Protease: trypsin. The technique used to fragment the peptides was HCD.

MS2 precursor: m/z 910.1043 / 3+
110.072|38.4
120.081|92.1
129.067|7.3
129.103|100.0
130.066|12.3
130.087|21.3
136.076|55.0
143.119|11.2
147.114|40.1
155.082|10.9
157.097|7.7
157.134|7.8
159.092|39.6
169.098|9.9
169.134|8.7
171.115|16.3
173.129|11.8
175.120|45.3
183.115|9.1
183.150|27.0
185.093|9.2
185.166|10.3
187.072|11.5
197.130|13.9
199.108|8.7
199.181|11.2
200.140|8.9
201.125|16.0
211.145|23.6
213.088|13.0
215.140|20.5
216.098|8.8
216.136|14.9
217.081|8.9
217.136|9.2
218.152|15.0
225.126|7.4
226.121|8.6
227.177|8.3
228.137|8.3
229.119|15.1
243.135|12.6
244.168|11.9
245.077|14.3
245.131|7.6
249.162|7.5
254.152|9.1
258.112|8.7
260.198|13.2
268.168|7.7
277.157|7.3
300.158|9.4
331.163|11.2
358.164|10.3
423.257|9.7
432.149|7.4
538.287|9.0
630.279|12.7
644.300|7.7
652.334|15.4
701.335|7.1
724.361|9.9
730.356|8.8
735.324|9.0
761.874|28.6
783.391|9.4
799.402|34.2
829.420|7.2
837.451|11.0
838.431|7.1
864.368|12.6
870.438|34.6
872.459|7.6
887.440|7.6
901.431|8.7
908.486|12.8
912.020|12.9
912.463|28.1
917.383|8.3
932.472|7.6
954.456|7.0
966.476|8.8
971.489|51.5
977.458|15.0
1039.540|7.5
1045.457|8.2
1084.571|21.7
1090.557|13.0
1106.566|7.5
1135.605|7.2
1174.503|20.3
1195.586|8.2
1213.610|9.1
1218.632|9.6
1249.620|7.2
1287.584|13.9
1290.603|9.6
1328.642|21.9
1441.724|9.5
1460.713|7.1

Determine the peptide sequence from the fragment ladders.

Since the precursor at m/z 910.1043 has charge 3+, its neutral mass is 2727.291 Da.

Beginning at water plus a proton (19.018), read the y ions from the C-terminus:
y1 147.114: +128.096 = K
y2 260.198: +113.084 = L/I
y3 423.257: +163.059 = Y
y4 538.287: +115.030 = D
y5 652.334: +114.047 = N
y6 799.402: +147.068 = F
y7 870.438: +71.036 = A
y8 971.489: +101.051 = T
y9 1084.571: +113.082 = L/I
y10 1213.610: +129.039 = E
y11 1328.642: +115.032 = D
y12 1441.724: +113.082 = L/I
Final y -> MH+: 1286.57 = residues not identified by this step

b series, N-terminal residue first, counted from a proton (1.007):
b2 216.136: +215.129 = a gap that may be K + S (this step gives no order)
b3 331.163: +115.027 = D
b? 630.279: +299.116 = residues not identified by this step
b? 917.383: +287.104 = residues not identified by this step
b? 1045.457: +128.074 = Q
b? 1174.503: +129.046 = E
b? 1287.584: +113.081 = L/I

Together the steps give {215.129}D{299.116}{287.104}QELLDELTAFNDYLK, with each open stretch written as its mass. L stands for leucine or isoleucine, which have the same mass.

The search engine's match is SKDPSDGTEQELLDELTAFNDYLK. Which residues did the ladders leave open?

The gap of 215.129 is SK, calculated 215.127.
The gap of 299.116 is PSD, calculated 299.112.
The gap of 287.104 is GTE, calculated 287.112.
Its calculated mass is 2727.276 Da, and the precursor gives 2727.291.

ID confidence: 90%
Annotation: 120.08 immonium F; 129.10 y1-H2O; 130.09 y1-NH3; 136.08 immonium Y; 147.11 y1; 199.11 b2-NH3; 216.14 b2; 260.20 y2; 331.16 b3; 358.16 int LDE; 423.26 y3; 538.29 y4; 630.28 b6; 644.30 b12++; 652.33 y5; 799.40 y6; 870.44 y7; 917.38 b9; 954.46 y8-NH3; 971.49 y8; 1045.46 b10; 1084.57 y9; 1174.50 b11; 1195.59 y10-H2O; 1213.61 y10; 1287.58 b12; 1328.64 y11; 1441.72 y12